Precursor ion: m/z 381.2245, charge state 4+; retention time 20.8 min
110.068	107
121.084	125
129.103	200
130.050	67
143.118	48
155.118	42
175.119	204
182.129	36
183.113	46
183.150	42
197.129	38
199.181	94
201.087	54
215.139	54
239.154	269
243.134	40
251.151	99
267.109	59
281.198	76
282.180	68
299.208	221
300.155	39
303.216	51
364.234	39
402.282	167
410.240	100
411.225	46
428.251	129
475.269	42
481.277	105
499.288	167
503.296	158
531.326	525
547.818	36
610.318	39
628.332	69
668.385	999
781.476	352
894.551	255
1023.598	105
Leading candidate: KAVEAELLHEVKR
P(correct): 99%
Mass error: +0.9 ppm
Explained intensity: 80%
Bond coverage: 10 of 12
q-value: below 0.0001
Protein match: Uncharacterized protein (SMACR_06292, A0A8S8ZWH9)
Location: 680-692
Observed mass: 1520.869 Da
Residues whose order the peaks leave open: K1-V3
Fragment ions: y1 (175.119) | y2 (303.216) | y3 (402.282) | y4 (531.326) | y5 (668.385) | y6 (781.476) | y7 (894.551) | y8 (1023.598) | y9++ (547.818) | b3 (299.208) | b4 (428.251) | b5 (499.288) | b6 (628.332) | y8-H2O++ (503.296) | b2-H2O (182.129) | b2-NH3 (183.113) | b3-H2O (281.198) | b3-NH3 (282.180) | b4-H2O (410.240) | b4-NH3 (411.225) | b5-H2O (481.277) | b6-H2O (610.318) | internal-EA (201.087) | internal-EL-CO (215.139) | internal-EL (243.134) | internal-LH (251.151) | internal-HE (267.109) | internal-AVE (300.155) | internal-LLH (364.234)

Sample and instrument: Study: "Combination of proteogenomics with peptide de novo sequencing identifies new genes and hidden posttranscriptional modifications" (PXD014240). Origin (species): Sordaria macrospora. Conditions of this sample: strain: R19027 (wild type); genotype: wild type; genome: PRJNA391581; material: mycelium; time: 7 days; medium: BMM liquid medium; method: trypsin digestion, pH 8. Protein digestion was performed with trypsin.